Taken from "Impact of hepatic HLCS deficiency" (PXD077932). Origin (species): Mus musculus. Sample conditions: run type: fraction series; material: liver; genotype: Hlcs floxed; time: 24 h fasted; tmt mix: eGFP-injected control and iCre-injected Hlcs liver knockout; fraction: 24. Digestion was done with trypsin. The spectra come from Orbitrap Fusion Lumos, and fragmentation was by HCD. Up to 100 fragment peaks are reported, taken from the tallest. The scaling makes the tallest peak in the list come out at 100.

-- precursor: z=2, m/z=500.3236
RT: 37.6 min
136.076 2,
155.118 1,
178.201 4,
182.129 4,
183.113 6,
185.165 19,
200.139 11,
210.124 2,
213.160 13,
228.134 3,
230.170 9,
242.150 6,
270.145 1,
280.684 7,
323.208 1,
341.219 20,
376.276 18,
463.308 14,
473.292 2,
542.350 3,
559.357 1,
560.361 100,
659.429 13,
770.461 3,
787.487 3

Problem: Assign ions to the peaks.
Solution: 376.276: y1 +K[TMT6plex] | 463.308: y2 +S | 560.361: y3 +P | 659.429: y4 +V | 787.487: y5 +Q | 213.160: b2 +VI | 341.219: b3 +Q | 542.350: y3-18 | 770.461: y5-17 | 323.208: b3-18 | 185.165: a2 | 200.139: internal QV-28 | 228.134: internal QV | 242.150: internal IQ | 230.170: tag ion

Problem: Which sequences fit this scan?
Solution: VIQVPSK[TMT6plex], 99%

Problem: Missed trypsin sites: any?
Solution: None were missed.

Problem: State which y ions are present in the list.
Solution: y1, y2, y3, y4 and y5.

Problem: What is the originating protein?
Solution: Selenium-binding protein 2 (Selenbp2, Q63836), residues 290 to 296 (not unique: other genes encoding it, 1).